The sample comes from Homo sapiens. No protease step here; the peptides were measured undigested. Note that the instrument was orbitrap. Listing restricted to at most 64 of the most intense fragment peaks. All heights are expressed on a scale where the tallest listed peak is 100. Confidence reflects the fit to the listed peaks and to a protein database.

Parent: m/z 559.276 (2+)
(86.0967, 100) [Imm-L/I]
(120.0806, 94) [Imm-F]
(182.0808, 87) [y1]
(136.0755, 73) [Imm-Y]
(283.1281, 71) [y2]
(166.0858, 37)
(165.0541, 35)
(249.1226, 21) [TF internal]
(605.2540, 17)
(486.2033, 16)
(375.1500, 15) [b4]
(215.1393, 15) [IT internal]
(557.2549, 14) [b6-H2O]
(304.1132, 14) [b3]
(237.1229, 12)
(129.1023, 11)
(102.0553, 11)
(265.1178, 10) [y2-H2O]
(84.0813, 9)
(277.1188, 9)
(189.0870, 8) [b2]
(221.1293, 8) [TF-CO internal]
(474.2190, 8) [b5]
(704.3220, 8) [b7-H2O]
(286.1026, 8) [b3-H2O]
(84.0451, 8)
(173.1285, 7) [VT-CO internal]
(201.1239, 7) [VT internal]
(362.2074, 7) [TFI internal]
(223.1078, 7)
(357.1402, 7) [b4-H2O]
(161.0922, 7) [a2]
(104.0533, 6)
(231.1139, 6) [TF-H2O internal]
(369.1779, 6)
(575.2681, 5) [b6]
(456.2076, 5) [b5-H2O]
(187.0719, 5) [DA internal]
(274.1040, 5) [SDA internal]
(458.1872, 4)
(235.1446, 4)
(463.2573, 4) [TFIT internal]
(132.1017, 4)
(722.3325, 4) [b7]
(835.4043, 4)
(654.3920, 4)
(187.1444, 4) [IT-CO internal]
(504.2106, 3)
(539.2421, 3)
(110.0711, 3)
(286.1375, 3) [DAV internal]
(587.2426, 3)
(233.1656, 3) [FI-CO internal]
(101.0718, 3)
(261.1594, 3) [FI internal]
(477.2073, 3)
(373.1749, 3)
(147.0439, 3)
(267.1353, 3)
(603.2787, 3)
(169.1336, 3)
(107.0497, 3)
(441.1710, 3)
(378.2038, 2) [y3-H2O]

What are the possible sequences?
TSDAVTFITY (prob. 0.99)

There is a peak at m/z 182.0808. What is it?
What appears at m/z 182.0808 is y1, namely the last residue (Y), charge 1+.

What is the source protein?
Cytoplasmic dynein 1 heavy chain 1 (DYNC1H1, Q14204), residues 1163 to 1172.

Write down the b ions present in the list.
b2, b3, b4, b5, b6 and b7.